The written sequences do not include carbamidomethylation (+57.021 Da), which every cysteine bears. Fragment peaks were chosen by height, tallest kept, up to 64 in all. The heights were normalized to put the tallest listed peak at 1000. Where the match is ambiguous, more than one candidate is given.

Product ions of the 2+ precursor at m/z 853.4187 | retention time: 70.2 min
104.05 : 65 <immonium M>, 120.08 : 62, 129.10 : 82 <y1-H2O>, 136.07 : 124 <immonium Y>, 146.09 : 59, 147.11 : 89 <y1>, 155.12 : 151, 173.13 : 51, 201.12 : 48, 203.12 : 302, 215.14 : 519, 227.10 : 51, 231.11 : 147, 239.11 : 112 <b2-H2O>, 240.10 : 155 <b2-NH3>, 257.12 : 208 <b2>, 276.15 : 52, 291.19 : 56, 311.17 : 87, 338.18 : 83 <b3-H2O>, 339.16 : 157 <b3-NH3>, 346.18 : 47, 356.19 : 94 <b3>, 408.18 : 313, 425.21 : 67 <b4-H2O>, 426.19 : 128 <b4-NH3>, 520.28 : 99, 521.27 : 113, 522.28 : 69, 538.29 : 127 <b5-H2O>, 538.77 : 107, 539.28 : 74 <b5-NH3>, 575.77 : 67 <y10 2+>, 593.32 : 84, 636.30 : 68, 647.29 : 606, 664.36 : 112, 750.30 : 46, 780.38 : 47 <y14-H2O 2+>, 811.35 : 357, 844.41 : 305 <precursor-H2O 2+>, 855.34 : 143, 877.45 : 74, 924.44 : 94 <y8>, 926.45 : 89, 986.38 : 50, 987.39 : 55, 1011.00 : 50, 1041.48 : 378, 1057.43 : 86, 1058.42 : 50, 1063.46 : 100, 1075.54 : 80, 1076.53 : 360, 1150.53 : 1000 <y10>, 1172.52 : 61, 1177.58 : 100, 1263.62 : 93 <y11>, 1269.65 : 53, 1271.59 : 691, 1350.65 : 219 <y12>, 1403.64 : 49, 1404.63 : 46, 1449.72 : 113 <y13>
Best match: QQVSLPELPGEYSMK (99%)
Modified residues: none
Explained intensity: 36%
Taxon: Homo sapiens
Neutral mass: 1704.823 Da
Residues whose order the peaks leave open: P6-E7, L8-M14

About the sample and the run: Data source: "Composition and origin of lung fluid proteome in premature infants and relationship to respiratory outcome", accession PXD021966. The material is from Homo sapiens. Sample details: material: tracheal aspirate; clinical group: intubated premature infant with lung injury. The proteins underwent trypsin digestion. Instrument: Q Exactive, HCD.